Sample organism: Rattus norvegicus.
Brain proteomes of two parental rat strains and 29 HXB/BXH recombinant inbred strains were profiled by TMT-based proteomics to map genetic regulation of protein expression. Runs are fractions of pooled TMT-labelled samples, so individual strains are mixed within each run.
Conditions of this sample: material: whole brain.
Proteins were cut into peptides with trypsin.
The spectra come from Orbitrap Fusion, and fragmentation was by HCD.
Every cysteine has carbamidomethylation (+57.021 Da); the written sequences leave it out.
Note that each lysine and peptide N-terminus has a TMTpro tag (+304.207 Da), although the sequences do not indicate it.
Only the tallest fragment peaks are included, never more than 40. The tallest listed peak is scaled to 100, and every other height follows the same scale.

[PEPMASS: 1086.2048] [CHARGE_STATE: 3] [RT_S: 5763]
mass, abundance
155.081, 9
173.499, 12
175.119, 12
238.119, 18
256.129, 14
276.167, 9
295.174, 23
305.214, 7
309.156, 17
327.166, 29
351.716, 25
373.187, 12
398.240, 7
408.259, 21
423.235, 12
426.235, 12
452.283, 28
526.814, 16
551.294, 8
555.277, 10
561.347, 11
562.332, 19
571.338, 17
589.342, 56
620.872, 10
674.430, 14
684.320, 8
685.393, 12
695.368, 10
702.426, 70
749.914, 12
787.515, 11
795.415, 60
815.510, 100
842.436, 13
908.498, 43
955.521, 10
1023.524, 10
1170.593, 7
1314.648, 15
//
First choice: FHLLPGTAVEEAEEDGSFDLPFQFTR
Posterior probability: 0.99
Backbone bonds with an ion: 17 of 25; Protein: Cdc42 effector protein 2 (Cdc42ep2, Q5PQP4); Protein's organism: Rattus norvegicus; Measured neutral mass: 3255.593 Da; Residues the ladder does not order: P5-A8, A12-D15, G16-S17, P21-F22
Fragment matches:
| m/z | ion |
|---|---|
| 155.081 | int(PG) |
| 175.119 | y1 |
| 238.119 | int(PGT-H2O) |
| 256.129 | int(PGT) |
| 276.167 | y2 |
| 295.174 | b2++ |
| 305.214 | intact tag |
| 327.166 | int(PGTA) |
| 351.716 | b3++ |
| 373.187 | int(PFQ) |
| 408.259 | b4++ |
| 423.235 | y3 |
| 426.235 | int(PGTAV) |
| 452.283 | b1 |
| 526.814 | b7-H2O++ |
| 551.294 | y4 |
| 555.277 | int(PGTAVE) |
| 561.347 | a2 |
| 562.332 | b8-H2O++ |
| 571.338 | b8++ |
| 589.342 | b2 |
| 620.872 | b9++ |
| 674.430 | a3 |
| 685.393 | b10++ |
| 702.426 | b3 |
| 749.914 | b11++ |
| 787.515 | a4 |
| 795.415 | y6 |
| 815.510 | b4 |
| 908.498 | y7 |
| 1023.524 | y8 |
| 1170.593 | y9 |
| 1314.648 | y11 |